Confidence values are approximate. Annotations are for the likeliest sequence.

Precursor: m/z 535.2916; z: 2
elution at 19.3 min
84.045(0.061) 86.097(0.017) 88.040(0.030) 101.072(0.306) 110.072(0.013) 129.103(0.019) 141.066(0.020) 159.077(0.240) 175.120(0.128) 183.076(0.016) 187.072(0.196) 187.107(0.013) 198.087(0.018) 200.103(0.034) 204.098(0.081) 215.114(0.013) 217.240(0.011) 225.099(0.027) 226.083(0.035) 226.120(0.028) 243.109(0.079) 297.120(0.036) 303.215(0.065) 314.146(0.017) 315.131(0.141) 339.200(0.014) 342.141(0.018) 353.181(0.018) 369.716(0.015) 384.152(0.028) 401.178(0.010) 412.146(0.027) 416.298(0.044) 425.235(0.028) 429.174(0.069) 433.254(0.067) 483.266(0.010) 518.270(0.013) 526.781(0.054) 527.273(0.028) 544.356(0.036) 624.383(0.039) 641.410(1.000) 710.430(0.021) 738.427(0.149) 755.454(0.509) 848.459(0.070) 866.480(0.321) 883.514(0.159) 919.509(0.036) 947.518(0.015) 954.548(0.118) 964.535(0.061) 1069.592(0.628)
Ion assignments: y_1 +R = 175.12; y_2 +K = 303.22; y_3 +I = 416.30; y_4 +Q = 544.36; y_5 +P = 641.41; y_6 +N = 755.45; y_7 +Q = 883.51; y_8 +A = 954.55; b_2 +DA = 187.07; b_3 +Q = 315.13; b_4 +N = 429.17; y_5-17 = 624.38; y_6-17 = 738.43; y_6-17(2+) = 369.72; y_7-17 = 866.48; b_3-18 = 297.12; b_4-17 = 412.15; a_1 = 88.04; a_2 = 159.08; a_4 = 401.18; parent-17(2+) = 526.78; internal AQ = 200.10; internal QN-28 = 215.11; internal PQ = 226.12; internal QN = 243.11; internal AQN = 314.15; Imm-Q-17 = 84.05; Imm-L/I = 86.10; Imm-Q = 101.07
Rank 1: DAQNPQIKR - high
PTMs: none
Bond coverage: 8 of 8
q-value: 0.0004
Protein match: Synaptosomal-associated protein 23 (SNAP23, O00161)
Location: 178-186
Taxon: Homo sapiens

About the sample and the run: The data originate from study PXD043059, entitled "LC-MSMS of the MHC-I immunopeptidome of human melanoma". Species: Homo sapiens. Recorded for this sample: extract: MHC class I immunoprecipitated peptides. Data were acquired on peptides that had not been treated with a protease. Measurements were performed with orbitrap as the instrument.